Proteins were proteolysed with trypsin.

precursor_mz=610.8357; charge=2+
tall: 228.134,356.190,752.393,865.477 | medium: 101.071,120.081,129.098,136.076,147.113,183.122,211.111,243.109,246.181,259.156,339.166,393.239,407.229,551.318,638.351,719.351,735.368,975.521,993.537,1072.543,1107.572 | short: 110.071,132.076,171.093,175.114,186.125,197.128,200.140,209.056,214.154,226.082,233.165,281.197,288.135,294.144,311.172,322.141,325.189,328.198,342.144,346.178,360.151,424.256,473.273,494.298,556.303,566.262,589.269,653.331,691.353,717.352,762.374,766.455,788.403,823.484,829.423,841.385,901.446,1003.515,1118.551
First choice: LNQINSGTFVK, 0.99
Mods: none | Formula: C54H89N15O17 | Calculated mass: 1219.6561 Da | Precursor error: +0.6 ppm | Backbone bonds with an ion: 9 of 10 | Order not fixed by the main ion series: T8-F9
Annotation: 101.071 -> immonium Q | 120.081 -> immonium F | 147.113 -> y1+ | 200.140 -> a2+ | 228.134 -> b2+ | 243.109 -> int. NQ | 246.181 -> y2+ | 328.198 -> a3+ | 339.166 -> b3-NH3+ | 356.190 -> b3+ | 360.151 -> int. NSGT | 494.298 -> y4+ | 551.318 -> y5+ | 638.351 -> y6+ | 653.331 -> b6-NH3+ | 735.368 -> y7-NH3+ | 752.393 -> y7+ | 865.477 -> y8+ | 975.521 -> y9-H2O+ | 993.537 -> y9+ | 1107.572 -> y10+